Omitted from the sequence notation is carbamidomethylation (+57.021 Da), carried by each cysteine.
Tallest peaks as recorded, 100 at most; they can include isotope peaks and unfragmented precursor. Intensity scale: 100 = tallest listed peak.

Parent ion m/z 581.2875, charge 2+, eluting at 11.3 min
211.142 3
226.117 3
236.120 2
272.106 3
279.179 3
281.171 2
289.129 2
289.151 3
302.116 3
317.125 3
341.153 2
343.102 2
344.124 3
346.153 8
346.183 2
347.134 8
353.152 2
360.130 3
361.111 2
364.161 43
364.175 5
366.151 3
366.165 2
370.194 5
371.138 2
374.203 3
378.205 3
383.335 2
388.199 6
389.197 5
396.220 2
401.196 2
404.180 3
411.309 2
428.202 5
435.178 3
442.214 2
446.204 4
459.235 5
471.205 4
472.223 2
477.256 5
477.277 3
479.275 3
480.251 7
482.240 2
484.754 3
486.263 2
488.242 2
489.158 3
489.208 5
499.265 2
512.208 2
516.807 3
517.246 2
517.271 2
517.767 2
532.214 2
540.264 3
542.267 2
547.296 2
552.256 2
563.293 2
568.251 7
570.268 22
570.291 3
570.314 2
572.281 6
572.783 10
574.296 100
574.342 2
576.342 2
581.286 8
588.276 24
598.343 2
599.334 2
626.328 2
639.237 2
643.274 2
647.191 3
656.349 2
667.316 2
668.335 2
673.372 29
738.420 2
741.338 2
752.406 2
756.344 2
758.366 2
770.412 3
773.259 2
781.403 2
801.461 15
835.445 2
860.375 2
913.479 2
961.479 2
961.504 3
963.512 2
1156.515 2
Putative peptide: EACKVPICGK 0.99
Elemental formula: C48H84N14O15S2
Theoretical neutral mass: 1160.5682 Da
Precursor mass error: -6.7 ppm
Bonds covered: 5 of 9
Source protein: Prothrombin (f2, A0A8C9Y2Z2)
Residues: 194-203
Measured neutral mass: 1160.560 Da
Order not shown by the fragments: E1-A2, P6-I7, C8-K10
Identified fragments: y3 = 364.161; y5 = 574.296; y6 = 673.372; y7 = 801.461; y8 = 961.504; b3 = 361.111; b4 = 489.208; b5 = 588.276; y3-H2O = 346.153; y3-NH3 = 347.134; y4-H2O = 459.235; y6-NH3 = 656.349; b3-H2O = 343.102; b4-H2O = 471.205; b5-H2O = 570.268; b6-H2O = 667.316; parent-H2O++ = 572.281; parent-NH3++ = 572.783; parent++ = 581.286; int. PI = 211.142; int. CK = 289.129; int. CKV = 388.199

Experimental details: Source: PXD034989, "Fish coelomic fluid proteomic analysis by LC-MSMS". Protein digestion was performed with trypsin. Tandem mass spectra were obtained on timsTOF Pro.